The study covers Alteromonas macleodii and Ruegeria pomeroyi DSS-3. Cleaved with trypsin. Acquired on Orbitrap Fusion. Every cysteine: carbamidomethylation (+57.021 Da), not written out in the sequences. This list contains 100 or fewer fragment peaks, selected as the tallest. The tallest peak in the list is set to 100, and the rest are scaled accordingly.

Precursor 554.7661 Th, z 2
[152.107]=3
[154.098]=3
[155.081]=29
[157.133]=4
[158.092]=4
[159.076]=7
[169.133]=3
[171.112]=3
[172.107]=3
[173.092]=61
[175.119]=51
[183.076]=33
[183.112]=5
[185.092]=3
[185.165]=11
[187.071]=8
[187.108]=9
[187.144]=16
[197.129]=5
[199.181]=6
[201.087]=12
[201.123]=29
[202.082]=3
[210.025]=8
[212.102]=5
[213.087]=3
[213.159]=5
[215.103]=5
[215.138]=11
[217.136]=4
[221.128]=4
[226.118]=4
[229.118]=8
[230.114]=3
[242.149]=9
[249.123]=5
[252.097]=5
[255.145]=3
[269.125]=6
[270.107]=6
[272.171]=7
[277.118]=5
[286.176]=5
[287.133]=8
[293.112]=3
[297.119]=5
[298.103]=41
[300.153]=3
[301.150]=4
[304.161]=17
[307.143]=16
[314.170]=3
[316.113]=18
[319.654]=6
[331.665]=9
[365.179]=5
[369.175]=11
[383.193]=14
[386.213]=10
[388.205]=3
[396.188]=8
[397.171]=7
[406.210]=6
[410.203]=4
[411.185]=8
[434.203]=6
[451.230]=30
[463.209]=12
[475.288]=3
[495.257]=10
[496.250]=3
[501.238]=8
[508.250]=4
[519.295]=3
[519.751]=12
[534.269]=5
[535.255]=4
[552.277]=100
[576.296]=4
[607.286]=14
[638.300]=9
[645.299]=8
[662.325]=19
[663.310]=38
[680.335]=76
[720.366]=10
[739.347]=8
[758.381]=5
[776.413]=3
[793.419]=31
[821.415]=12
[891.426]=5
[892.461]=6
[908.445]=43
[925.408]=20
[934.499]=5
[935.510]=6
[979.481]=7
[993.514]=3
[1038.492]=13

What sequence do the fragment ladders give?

A precursor at m/z 554.7661 with charge 2+ means a neutral mass of 1107.518 Da.

From a start of water plus a proton (19.018), the y ions read from the C-terminal end:
y1 175.119: +156.101 = R
y2 304.161: +129.042 = E
y3 451.230: +147.069 = F
y4 552.277: +101.047 = T
y5 680.335: +128.058 = Q
y6 793.419: +113.084 = L/I
y7 908.445: +115.026 = D
y8 979.481: +71.036 = A
How far from the last y ion to MH+? 129.04 = E

Reading from the N-terminal end, the b series starts at a proton (1.007):
b2 201.087: +200.080 = perhaps A + E (order unknown)
b3 316.113: +115.026 = D

Answer: the peptide is EADLQTFER, with calculated mass 1107.520 Da. Caveat: nothing in these steps tells L from I.

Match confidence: 0.99
Matched peaks: 158.092 is y1-NH3, 159.076 is internal-AD-CO, 173.092 is a2, 175.119 is y1, 183.076 is b2-H2O, 187.071 is internal-AD, 201.087 is b2, 201.123 is internal-DL-CO, 212.102 is internal-QT-H2O, 221.128 is internal-TF-CO, 229.118 is internal-DL, 230.114 is internal-QT, 242.149 is internal-LQ, 249.123 is internal-TF, 277.118 is internal-FE, 287.133 is y2-NH3, 298.103 is b3-H2O, 300.153 is internal-ADL, 304.161 is y2, 316.113 is b3, 331.665 is y5-H2O(2+), 388.205 is y6-H2O(2+), 411.185 is b4-H2O, 434.203 is y3-NH3, 451.230 is y3, 534.269 is y4-H2O, 535.255 is y4-NH3, 552.277 is y4, 662.325 is y5-H2O, 663.310 is y5-NH3, 680.335 is y5, 793.419 is y6, 891.426 is y7-NH3, 908.445 is y7, 979.481 is y8
Probable second peptide in the scan: TALTLSNVCK [z=2] - 286.176 is b3, 307.143 is y2, 406.210 is y3, 607.286 is y5, 720.366 is y6, 821.415 is y7, 934.499 is y8